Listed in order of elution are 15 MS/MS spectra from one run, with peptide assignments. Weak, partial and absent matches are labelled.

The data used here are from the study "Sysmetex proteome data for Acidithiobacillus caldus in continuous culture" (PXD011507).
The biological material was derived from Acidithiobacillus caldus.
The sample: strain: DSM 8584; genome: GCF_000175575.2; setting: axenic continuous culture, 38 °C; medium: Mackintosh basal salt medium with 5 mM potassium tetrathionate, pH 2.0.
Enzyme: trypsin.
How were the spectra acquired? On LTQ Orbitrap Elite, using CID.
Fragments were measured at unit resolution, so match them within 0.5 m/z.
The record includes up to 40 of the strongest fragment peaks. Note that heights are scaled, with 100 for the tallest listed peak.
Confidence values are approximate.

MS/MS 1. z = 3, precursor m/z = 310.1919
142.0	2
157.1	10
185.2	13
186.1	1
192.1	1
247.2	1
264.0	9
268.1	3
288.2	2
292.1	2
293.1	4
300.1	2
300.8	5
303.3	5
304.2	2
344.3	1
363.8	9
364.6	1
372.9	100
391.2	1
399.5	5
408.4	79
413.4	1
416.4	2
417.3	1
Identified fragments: y2 = 303.3 | y5++ = 300.8 | y7++ = 372.9 | y8++ = 408.4 | b2 = 185.2 | y7-H2O++ = 363.8 | a2 = 157.1
Plausible peptides:
1. LAGSPSLRK, almost certain
Modifications: none | Share of listed intensity explained: 84% | Protein match: Uncharacterized protein (BAE27_02405, A0A1E7YYU1) | Protein's organism: Acidithiobacillus caldus | Precursor neutral mass: 927.554 Da

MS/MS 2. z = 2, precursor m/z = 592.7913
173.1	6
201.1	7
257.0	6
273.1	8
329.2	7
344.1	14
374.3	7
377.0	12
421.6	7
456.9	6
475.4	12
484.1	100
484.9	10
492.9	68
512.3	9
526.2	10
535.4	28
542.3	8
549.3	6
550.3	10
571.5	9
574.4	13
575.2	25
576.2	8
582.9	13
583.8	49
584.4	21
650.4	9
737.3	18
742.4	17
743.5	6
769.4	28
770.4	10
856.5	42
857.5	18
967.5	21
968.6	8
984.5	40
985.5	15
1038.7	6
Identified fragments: y4 = 535.4 | y6 = 769.4 | y7 = 856.5 | y8 = 984.5 | y8++ = 492.9 | y9++ = 542.3 | b2 = 201.1 | b3 = 329.2 | b6 = 650.4 | b7 = 737.3 | b9 = 1038.7 | y8-NH3 = 967.5 | a2 = 173.1 | precursor-H2O++ = 583.8 | y6 13C = 770.4 | y7 13C = 857.5 | y8-NH3 13C = 968.6 | y8 13C = 985.5
Plausible peptides:
1. TVQSPHSWDK, almost certain
Modifications: none | Share of listed intensity explained: 54% | Precursor neutral mass: 1183.568 Da

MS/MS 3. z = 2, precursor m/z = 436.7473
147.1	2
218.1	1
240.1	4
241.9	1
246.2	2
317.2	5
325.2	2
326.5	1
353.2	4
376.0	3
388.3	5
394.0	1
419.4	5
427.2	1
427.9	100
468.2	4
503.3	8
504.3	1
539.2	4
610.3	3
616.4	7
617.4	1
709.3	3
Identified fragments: y2 = 246.2 | y3 = 317.2 | y4 = 388.3 | y5 = 503.3 | y6 = 616.4 | b2-NH3 = 240.1 | b3-NH3 = 353.2 | b4-NH3 = 468.2 | b5-NH3 = 539.2 | b6-NH3 = 610.3 | b7-NH3 = 709.3 | precursor-H2O++ = 427.9 | y5 13C = 504.3 | y6 13C = 617.4
Plausible peptides:
1. QQLDAAVK, almost certain
Modifications: none | Share of listed intensity explained: 90% | Protein match: ATP synthase subunit alpha (atpA, A0A1E7YX58) | Protein's organism: Acidithiobacillus caldus | Precursor neutral mass: 871.480 Da

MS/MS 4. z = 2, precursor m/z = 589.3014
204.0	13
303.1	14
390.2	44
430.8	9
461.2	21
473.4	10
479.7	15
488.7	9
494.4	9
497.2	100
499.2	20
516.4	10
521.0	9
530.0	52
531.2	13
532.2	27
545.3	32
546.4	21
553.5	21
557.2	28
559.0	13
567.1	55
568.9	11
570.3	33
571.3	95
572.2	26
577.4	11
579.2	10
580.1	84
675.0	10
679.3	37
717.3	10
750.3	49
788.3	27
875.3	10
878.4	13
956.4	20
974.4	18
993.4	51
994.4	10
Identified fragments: y2 = 204.0 | y3 = 303.1 | y4 = 390.2 | y5 = 461.2 | y6 = 532.2 | y7 = 679.3 | y8 = 750.3 | y9 = 878.4 | y10 = 993.4 | y10++ = 497.2 | b5 = 499.2 | b7 = 717.3 | b8 = 788.3 | b9 = 875.3 | b10 = 974.4 | y9-H2O++ = 430.8 | b10-H2O = 956.4 | precursor-H2O++ = 580.1 | y10 13C = 994.4
Plausible peptides:
1. ALDQAM(ox)AASVGK, almost certain
Modifications: oxidation on M6 | Share of listed intensity explained: 54% | Precursor neutral mass: 1176.588 Da

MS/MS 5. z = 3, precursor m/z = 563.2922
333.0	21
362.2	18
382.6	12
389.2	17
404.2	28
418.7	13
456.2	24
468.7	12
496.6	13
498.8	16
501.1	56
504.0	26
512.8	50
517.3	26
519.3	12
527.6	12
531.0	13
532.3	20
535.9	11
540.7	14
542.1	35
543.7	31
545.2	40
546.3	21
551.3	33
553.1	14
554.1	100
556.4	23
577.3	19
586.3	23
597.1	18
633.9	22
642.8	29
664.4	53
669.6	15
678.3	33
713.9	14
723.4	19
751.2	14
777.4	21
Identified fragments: y4 = 404.2 | y5 = 517.3 | y6 = 664.4 | y7 = 777.4 | y7++ = 389.2 | b9++ = 456.2 | b10++ = 512.8 | b11++ = 586.3 | b12++ = 642.8 | b13++ = 678.3 | b14++ = 713.9 | b12-H2O++ = 633.9
Plausible peptides:
1. GRNPATGQEIM(ox)IAASR, almost certain
Modifications: oxidation on M11 | Share of listed intensity explained: 34% | Protein match: DNA-binding protein HU (BAE27_06535, A0A1E7YVE8) | Protein's organism: Acidithiobacillus caldus | Precursor neutral mass: 1686.855 Da

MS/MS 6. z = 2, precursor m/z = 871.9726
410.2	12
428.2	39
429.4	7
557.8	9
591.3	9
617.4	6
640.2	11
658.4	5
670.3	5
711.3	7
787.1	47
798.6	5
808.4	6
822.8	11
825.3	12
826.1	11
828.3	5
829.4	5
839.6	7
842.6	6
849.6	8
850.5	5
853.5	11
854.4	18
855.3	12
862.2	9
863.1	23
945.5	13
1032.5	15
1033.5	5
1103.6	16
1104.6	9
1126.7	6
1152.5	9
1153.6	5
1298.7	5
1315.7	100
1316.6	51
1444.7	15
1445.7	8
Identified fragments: y5 = 617.4 | y9 = 945.5 | y10 = 1032.5 | y11 = 1103.6 | y13 = 1315.7 | y13++ = 658.4 | y14 = 1444.7 | y15++ = 787.1 | y16++ = 822.8 | b4 = 428.2 | b6 = 640.2 | b7 = 711.3 | b12 = 1126.7 | y13-NH3 = 1298.7 | b4-H2O = 410.2 | precursor-H2O++ = 863.1 | b4 13C = 429.4 | y10 13C = 1033.5 | y11 13C = 1104.6 | y13 13C = 1316.6 | y14 13C = 1445.7
Plausible peptides:
1. VAKEPDASASGLTQLQK, almost certain
Modifications: none | Share of listed intensity explained: 72% | Protein match: Chemotaxis protein (BAE27_04895, A0A1E7YVW1) | Protein's organism: Acidithiobacillus caldus | Precursor neutral mass: 1741.931 Da

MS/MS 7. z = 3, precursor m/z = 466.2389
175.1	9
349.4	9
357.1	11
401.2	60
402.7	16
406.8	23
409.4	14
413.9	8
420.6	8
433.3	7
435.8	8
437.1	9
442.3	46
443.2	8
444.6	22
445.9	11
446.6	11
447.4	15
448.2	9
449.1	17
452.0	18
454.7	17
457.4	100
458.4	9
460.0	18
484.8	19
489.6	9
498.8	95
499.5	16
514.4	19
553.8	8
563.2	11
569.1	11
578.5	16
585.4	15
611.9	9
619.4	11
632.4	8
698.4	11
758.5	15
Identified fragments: y1 = 175.1 | y3 = 401.2 | y4 = 514.4 | y5 = 585.4 | y7++ = 357.1 | b9++ = 406.8 | b10++ = 442.3 | b11++ = 498.8 | b13++ = 611.9 | y9-H2O++ = 457.4 | b10-H2O++ = 433.3
Plausible peptides:
1. AHAGEAFGAAIPER, highly likely
Modifications: none | Share of listed intensity explained: 52% | Protein match: Phosphomethylpyrimidine synthase (thiC, A0A1E7YKU1) | Protein's organism: Acidithiobacillus caldus | Precursor neutral mass: 1395.695 Da

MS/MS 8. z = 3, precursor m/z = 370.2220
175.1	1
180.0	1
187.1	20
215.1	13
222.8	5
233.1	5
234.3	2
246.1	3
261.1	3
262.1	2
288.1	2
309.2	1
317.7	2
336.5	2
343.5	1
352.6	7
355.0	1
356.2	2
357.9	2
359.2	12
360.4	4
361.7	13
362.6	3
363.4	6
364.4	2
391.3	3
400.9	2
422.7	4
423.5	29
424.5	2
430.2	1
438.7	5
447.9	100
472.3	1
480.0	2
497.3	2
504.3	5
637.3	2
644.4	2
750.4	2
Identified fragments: y2 = 246.1 | y3 = 359.2 | y6 = 644.4 | y7++ = 391.3 | y8++ = 447.9 | y9++ = 504.3 | b2 = 215.1 | b4++ = 233.1 | b7 = 750.4 | y8-H2O++ = 438.7 | b8-H2O++ = 423.5 | a2 = 187.1 | y3 13C = 360.4
Plausible peptides:
1. TLIHDGILAR, almost certain
Modifications: none | Share of listed intensity explained: 74% | Protein match: Transaldolase (tal, A0A1E7YSH5) | Protein's organism: Acidithiobacillus caldus | Precursor neutral mass: 1107.644 Da

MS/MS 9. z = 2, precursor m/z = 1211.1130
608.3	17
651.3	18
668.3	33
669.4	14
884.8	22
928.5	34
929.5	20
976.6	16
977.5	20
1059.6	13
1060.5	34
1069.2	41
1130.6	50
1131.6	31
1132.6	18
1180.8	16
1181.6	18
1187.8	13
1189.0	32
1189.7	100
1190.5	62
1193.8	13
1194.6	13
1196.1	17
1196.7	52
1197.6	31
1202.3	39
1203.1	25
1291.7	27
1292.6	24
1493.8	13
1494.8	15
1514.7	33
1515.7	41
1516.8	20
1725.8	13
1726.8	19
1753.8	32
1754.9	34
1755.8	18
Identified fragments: y6 = 668.3 | y8 = 928.5 | y9 = 1059.6 | y10 = 1130.6 | y14 = 1514.7 | b13 = 1291.7 | b15 = 1493.8 | b17 = 1753.8 | y6-NH3 = 651.3 | a10 or y18++ = 976.6 | precursor-H2O++ = 1202.3 | y6 13C = 669.4 | y8 13C = 929.5 | y10 13C = 1131.6 | b13 13C = 1292.6 | b15 13C = 1494.8 | b17 13C = 1754.9
Plausible peptides:
1. LATPSPSPRPSAEAMPYPPMPAR, highly likely
Modifications: none | Share of listed intensity explained: 40% | Protein match: Pilus assembly protein FimV (BAE27_00580, A0A1E7YR21) | Protein's organism: Acidithiobacillus caldus | Precursor neutral mass: 2420.211 Da

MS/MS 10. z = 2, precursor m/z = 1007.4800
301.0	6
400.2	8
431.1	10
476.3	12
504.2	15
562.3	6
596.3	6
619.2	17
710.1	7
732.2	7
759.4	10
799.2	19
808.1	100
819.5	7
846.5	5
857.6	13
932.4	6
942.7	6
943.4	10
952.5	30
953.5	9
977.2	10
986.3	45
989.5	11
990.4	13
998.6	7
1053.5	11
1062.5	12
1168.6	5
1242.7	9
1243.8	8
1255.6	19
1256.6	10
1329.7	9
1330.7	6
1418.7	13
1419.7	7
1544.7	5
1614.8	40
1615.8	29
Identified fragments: y8 = 952.5 | y9 = 1053.5 | y10 = 1168.6 | y11 = 1255.6 | y12 = 1418.7 | y12++ = 710.1 | y14 = 1614.8 | y14++ = 808.1 | y15++ = 857.6 | b3 = 301.0 | b4 = 400.2 | b6 = 596.3 | b7 = 759.4 | b8 = 846.5 | b10 = 1062.5 | b9-H2O = 943.4 | precursor-H2O++ = 998.6 | y8 13C = 953.5 | y11 13C = 1256.6 | y12 13C = 1419.7 | y14 13C = 1615.8
Plausible peptides:
1. GGWVPVYSDTPQQQFPHA, highly likely
Modifications: none | Share of listed intensity explained: 62% | Protein match: Acireductone dioxygenase (mtnD, A0A1E7YZA1) | Protein's organism: Acidithiobacillus caldus | Precursor neutral mass: 2012.945 Da

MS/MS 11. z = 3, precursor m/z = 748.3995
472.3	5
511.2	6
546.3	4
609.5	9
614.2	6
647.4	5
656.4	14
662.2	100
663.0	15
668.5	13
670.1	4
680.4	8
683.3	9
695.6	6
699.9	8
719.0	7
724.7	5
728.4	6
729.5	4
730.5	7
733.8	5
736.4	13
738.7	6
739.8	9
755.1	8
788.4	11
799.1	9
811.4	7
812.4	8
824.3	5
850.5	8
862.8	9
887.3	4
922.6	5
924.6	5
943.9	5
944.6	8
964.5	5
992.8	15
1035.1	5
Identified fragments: y4 = 472.3 | y6 = 668.5 | y14++ = 799.1 | b5 = 647.4 | b13++ = 788.4 | b18++ = 1035.1
Plausible peptides:
1. QLELYPYNDPTQLPVTPVR, about even
Precursor neutral mass: 2242.177 Da

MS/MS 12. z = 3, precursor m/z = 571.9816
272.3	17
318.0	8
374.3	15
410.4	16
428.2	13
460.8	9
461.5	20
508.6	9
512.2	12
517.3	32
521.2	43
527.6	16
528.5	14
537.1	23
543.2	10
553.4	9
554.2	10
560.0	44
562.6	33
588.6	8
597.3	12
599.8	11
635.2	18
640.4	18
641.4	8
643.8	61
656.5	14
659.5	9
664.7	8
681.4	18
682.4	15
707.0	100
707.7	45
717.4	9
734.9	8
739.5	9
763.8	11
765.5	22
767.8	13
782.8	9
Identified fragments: y3 = 374.3 | y4 = 521.2 | y8++ = 460.8 | y9++ = 517.3 | y12++ = 643.8 | b4 = 428.2 | b7 = 681.4 | b10++ = 512.2 | b12++ = 597.3 | y14-H2O++ = 734.9
Plausible peptides:
1. INSIPGVLDNGIFAQR, highly likely
Modifications: none | Share of listed intensity explained: 28% | Protein match: Ribose-5-phosphate isomerase A (rpiA, A0A1E7YMQ5) | Protein's organism: Acidithiobacillus caldus | Precursor neutral mass: 1712.923 Da

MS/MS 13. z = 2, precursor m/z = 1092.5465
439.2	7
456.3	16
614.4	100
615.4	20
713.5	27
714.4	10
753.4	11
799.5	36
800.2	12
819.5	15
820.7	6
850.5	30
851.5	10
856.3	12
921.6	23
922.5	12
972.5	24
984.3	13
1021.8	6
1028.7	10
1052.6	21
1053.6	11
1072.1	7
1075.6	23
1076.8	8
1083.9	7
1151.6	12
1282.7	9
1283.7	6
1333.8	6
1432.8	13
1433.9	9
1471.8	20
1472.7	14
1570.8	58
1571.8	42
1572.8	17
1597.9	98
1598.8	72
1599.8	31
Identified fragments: y5 = 614.4 | y6 = 713.5 | y7 = 850.5 | y8 = 921.6 | y9 = 1052.6 | y10 = 1151.6 | y11 = 1282.7 | y14 = 1597.9 | y14++ = 799.5 | y15++ = 856.3 | b13 = 1471.8 | b14 = 1570.8 | b4-H2O = 456.3 | b7-H2O = 753.4 | y5 13C = 615.4 | y6 13C = 714.4 | y7 13C = 851.5 | y8 13C = 922.5 | y9 13C = 1053.6 | y11 13C = 1283.7 | b13 13C = 1472.7 | b14 13C = 1571.8 | y14 13C = 1598.8
Plausible peptides:
1. LQTMLPSMMVMAHVPVNER, almost certain
Modifications: none | Share of listed intensity explained: 76% | Protein match: Elongation factor-1 alpha (BAE27_09480, A0A1E7YM70) | Protein's organism: Acidithiobacillus caldus | Precursor neutral mass: 2183.078 Da

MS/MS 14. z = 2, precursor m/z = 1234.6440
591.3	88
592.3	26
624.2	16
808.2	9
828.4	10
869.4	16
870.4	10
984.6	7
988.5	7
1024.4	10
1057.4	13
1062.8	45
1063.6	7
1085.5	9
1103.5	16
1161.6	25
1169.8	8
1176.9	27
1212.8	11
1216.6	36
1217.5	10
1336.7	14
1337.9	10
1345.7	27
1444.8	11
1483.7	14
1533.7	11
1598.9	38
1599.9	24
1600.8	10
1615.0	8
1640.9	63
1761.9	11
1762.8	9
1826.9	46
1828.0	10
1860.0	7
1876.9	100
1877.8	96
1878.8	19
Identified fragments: y10 = 988.5 | y14 = 1345.7 | y15 = 1444.8 | y17 = 1640.9 | y19 = 1826.9 | b9 = 828.4 | b11 = 1024.4 | y12-H2O = 1169.8 | b7-H2O = 624.2 | y19 13C = 1828.0
Plausible peptides:
1. TADIAAVGEPVVGTQAMGEAVAAALR, about even
Precursor neutral mass: 2467.273 Da

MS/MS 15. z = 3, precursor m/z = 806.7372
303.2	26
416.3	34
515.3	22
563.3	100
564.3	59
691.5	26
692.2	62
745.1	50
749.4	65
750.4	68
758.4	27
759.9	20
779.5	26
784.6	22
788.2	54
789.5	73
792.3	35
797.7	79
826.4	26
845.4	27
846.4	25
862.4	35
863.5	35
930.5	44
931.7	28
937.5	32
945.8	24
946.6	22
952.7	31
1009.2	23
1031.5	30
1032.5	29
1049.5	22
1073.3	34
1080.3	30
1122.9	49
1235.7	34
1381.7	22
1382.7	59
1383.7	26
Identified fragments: y4 = 515.3 | y7 = 930.5 | y16++ = 945.8 | b7 = 826.4 | b13++ = 745.1 | b16++ = 952.7 | b17++ = 1009.2 | b18++ = 1073.3 | b19++ = 1122.9 | y7 13C = 931.7
Plausible peptides:
1. NQWVANIGTQYNVNDWLQVR, about even
Precursor neutral mass: 2417.190 Da